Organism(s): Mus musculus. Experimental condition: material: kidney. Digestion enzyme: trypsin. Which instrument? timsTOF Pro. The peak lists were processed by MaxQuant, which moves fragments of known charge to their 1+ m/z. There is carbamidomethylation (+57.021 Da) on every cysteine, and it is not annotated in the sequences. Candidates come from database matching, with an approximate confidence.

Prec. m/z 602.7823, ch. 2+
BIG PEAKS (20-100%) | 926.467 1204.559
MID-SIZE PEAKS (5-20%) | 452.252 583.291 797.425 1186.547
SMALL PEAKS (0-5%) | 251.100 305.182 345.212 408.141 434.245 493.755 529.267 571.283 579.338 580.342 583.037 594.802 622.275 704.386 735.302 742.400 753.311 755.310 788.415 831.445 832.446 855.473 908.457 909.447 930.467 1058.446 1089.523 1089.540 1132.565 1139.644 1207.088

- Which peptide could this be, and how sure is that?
  DYEK(+86.04)MFGTK (0.90)

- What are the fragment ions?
  - y3, 305.182
- y4, 452.252
- y5, 583.291
- y6, 797.425
- y7, 926.467
- y8, 1089.523
- b3, 408.141
- b4, 622.275
- b5, 753.311
- b8, 1058.446
- y4-H2O, 434.245
- y7-H2O, 908.457
- y7-NH3, 909.447
- b5-H2O, 735.302
- a2, 251.100
- precursor, 1204.559